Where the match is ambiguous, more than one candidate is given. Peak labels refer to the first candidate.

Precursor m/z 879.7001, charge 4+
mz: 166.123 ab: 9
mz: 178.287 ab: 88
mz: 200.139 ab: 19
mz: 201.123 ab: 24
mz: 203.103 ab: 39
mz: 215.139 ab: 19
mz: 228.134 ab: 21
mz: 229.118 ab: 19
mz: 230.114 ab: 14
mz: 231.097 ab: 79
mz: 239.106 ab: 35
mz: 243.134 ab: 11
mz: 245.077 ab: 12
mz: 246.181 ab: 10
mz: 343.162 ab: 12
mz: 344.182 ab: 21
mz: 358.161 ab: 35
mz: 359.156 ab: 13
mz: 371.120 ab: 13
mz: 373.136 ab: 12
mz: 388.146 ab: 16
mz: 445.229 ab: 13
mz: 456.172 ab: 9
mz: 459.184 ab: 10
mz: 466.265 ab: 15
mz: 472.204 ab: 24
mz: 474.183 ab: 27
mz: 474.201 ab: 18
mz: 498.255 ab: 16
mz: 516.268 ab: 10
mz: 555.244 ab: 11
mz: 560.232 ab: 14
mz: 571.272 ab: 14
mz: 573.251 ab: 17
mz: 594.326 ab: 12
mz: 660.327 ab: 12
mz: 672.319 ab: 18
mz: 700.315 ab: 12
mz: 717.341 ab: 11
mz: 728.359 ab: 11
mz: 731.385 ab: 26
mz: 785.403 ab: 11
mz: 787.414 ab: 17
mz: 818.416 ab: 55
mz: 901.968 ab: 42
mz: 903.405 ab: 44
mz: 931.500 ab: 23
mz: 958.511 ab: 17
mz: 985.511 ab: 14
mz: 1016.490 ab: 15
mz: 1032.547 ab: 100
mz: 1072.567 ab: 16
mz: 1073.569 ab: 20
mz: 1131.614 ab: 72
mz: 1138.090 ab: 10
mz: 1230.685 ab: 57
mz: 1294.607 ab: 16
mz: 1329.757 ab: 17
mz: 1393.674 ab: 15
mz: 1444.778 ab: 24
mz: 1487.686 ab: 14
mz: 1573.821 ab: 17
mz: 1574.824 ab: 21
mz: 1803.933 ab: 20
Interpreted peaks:
ion	m/z
IN-CO internal	200.14
VT internal	201.12
a(2)+	203.10
IT internal	215.14
IN internal	228.13
DI internal	229.12
TQ internal	230.11
b(2)+	231.10
EI internal	243.13
ED internal	245.08
y(2)+	246.18
DIN internal	343.16
b(3)+	344.18
LED internal	358.16
TQE internal	359.16
QED internal	373.14
NSAD internal	388.15
b(4)+	445.23
y(4)+	466.27
NLED internal	472.20
TQED internal	474.18
b(5)-H2O+	498.26
b(5)+	516.27
y(5)+	594.33
b(7)-NH3+	700.32
b(7)+	717.34
y(6)+	731.39
y(14)++	787.41
y(7)+	818.42
y(16)++	901.97
b(9)+	903.41
y(8)+	931.50
y(17)++	958.51
b(10)+	1016.49
y(9)+	1032.55
y(19)++	1072.57
y(10)+	1131.61
y(11)+	1230.69
y(12)+	1329.76
y(13)+	1444.78
b(14)+	1487.69
y(14)+	1573.82
y(14)+ isotope	1574.82
Best match: TEITANSADINLEDLITQEDVVVTLSHQGYVK
Estimated probability: 0.99
PTMs: none
Calculated mass: 3514.7679 Da
Mass error: +1.0 ppm
Share of listed intensity explained: 74%
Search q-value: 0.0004
Observed mass: 3514.771 Da
Order taken from the database: T1-E2, N6-S7, A8-D9, N11-E13, T17-Q18, G29-Y30, V31-K32

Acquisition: Sample from Escherichia coli. The study develops and validates false-discovery-rate estimation for protein-protein interactions identified by crosslinking mass spectrometry in E. coli. In this dataset, complexes affinity-purified from E. coli K12 strains with endogenously SPA-tagged RpoB, NusG or YacL were crosslinked with the photoactivatable crosslinker sulfo-SDA. Crosslinked peptides were separated by size exclusion and acquired per fraction in duplicate injections to map the binding site of YacL on RNA polymerase. Proteins were proteolysed with trypsin. Acquisition instrument: Orbitrap Fusion Lumos.